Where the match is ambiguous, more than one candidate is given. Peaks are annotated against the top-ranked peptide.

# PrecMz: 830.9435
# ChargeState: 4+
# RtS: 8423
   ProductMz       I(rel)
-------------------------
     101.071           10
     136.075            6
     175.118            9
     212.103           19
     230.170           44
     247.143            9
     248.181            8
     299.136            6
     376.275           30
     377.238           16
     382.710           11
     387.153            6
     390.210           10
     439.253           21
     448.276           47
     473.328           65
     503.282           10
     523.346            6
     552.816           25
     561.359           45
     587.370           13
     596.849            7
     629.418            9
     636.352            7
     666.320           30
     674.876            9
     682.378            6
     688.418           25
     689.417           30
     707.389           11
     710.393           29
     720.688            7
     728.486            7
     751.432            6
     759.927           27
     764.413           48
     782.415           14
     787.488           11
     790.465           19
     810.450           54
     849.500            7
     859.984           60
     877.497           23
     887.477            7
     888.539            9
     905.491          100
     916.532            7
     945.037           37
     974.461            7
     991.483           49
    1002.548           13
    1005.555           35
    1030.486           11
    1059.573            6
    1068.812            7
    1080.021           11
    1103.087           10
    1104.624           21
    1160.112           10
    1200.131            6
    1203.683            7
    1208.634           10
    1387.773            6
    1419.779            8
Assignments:
  175.118 y1 +R
  390.210 y3 +TN
  666.320 y5 +FE
  991.483 y8 +PID
  674.876 y9²⁺ +K(+229.16)
  1419.779 y10 +A
  710.393 y10²⁺
  759.927 y11²⁺ +V
  810.450 y12²⁺ +T
  859.984 y13²⁺ +V
  916.532 y14²⁺ +L
  945.037 y15²⁺ +G
  1059.573 y17²⁺ +ND
  1103.087 y18²⁺ +S
  1160.112 y19²⁺ +N
  1208.634 y20²⁺ +P
  377.238 b1 +(+229.16)-F
  448.276 b2 +A
  561.359 b3 +I
  689.417 b4 +Q
  790.465 b5 +T
  905.491 b6 +D
  1002.548 b7 +P
  974.461 y8-NH3
  1200.131 y20-NH3²⁺
  887.477 b6-H2O
  877.497 a6
  212.103 int(PN)
  299.136 int(PNS)
  629.418 int(TVAK(+229.16))
  101.071 immonium Q
  230.170 cleaved tag
Best candidate: (+229.16)-FAIQTDPNSNDGLVTVAK(+229.16)PIDFETNR (prob. 99%)
Modified residues: a TMT 6/10/11-plex tag on the N-terminus and a TMT 6/10/11-plex tag on K18; Calculated mass: 3319.7454 Da; Precursor mass error: -0.2 ppm; Intensity explained: 62%; Cleavages seen: 20 of 25; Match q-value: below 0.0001; Species: Felis catus; Precursor neutral mass: 3319.745 Da

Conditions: The sample was obtained from Felis catus. The sample: material: kidney cortex. Proteins were proteolysed with trypsin. Note that the instrument was Orbitrap Fusion Lumos.